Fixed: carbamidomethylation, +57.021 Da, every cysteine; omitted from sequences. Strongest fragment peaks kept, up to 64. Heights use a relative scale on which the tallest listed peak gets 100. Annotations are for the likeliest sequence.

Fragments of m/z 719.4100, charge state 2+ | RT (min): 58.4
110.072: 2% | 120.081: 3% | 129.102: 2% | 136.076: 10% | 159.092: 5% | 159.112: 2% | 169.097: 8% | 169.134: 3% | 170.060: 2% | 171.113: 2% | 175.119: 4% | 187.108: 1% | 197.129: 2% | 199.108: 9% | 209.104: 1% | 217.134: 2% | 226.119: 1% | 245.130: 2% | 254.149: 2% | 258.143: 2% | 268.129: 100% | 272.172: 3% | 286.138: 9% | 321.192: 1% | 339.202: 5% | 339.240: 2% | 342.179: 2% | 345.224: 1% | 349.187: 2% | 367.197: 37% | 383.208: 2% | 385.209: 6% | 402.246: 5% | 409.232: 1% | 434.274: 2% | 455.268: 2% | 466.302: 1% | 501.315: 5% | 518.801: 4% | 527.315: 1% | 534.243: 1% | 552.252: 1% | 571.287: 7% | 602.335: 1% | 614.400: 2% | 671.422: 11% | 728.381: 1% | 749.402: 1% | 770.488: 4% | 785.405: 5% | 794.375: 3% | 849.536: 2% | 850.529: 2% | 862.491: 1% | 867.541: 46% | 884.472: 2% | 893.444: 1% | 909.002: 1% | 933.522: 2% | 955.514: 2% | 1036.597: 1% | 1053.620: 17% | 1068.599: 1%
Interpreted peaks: 175.12 = y(1) +R, 345.22 = y(3) +GL, 402.25 = y(4) +G, 501.32 = y(5) +V, 614.40 = y(6) +L, 671.42 = y(7) +G, 770.49 = y(8) +V, 867.54 = y(9) +P, 434.27 = y(9)²⁺, 1053.62 = y(10) +W, 527.32 = y(10)²⁺, 199.11 = b(2) +[Acetyl]-GV, 286.14 = b(3) +S, 385.21 = b(4) +V, 571.29 = b(5) +W, 518.80 = y(10)-NH3²⁺, 268.13 = b(3)-H2O, 367.20 = b(4)-H2O, 749.40 = b(7)-H2O, 171.11 = a(2), 258.14 = a(3), 159.11 = int. VS-CO, 169.10 = int. VS-H2O, 169.13 = int. PV-CO, 187.11 = int. VS, 197.13 = int. PV, 254.15 = int. PVG, 383.21 = int. VWP, 466.30 = int. PVGLV, 159.09 = imm. W
Candidates:
#1 [Acetyl]-GVSVWPVGLVGGLR [90%]
Theoretical neutral mass: 1436.8140 Da
Intensity explained: 81%
Bond coverage: 11 of 13
Protein's organism: Homo sapiens
Measured neutral mass: 1436.805 Da

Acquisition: Sample source (organism): Homo sapiens. Protein digestion was performed with trypsin. Ion dissociation was performed by HCD.